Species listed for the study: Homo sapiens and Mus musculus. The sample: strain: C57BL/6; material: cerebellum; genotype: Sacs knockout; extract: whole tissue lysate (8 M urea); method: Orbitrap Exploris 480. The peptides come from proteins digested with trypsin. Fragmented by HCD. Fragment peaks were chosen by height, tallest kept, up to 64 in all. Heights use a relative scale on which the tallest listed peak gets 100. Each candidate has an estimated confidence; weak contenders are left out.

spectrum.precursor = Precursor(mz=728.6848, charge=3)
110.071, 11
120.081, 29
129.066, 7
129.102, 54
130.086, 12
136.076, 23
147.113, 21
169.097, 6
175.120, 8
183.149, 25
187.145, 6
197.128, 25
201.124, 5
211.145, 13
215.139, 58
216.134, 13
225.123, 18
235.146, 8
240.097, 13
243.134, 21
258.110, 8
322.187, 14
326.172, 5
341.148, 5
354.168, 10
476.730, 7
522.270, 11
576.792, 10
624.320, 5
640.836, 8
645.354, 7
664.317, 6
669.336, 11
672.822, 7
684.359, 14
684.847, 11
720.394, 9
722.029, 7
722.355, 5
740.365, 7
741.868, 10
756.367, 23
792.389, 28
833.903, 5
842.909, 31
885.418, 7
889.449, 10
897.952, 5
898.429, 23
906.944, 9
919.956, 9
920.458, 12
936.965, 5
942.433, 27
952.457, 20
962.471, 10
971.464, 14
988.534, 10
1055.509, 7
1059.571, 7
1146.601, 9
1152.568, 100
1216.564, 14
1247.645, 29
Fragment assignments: {"y1+": 175.120, "y2+": 322.187, "y4+": 522.270, "y5+": 669.336, "y6+": 756.367, "y7+": 885.418, "y8+": 942.433, "y9+": 1055.509, "y10+": 1152.568, "y10++": 576.792, "y11++": 640.836, "y12++": 684.359, "y13++": 741.868, "y14++": 792.389, "y15++": 842.909, "y16++": 906.944, "y17++": 971.464, "b2+": 243.134, "y5-H2O++": 326.172, "y15-H2O++": 833.903, "y16-NH3++": 898.429, "y17-H2O++": 962.471, "b2-H2O+": 225.123, "b3-H2O+": 354.168, "a2+": 215.139, "internal PL-CO": 183.149, "internal PL": 211.145, "internal SK": 216.134, "internal EQ-H2O": 240.097, "internal EQ": 258.110, "imm F": 120.081}
Proposed peptide: ELEQTTDSKPLGESFAEFR
Confidence in the match: confident
PTMs: none | Chemical formula: C95H146N24O35 | Calculated mass: 2183.0382 Da | Intensity explained: 60% | Bonds covered: 16 of 18 | Taxon: Mus musculus | Neutral mass: 2183.033 Da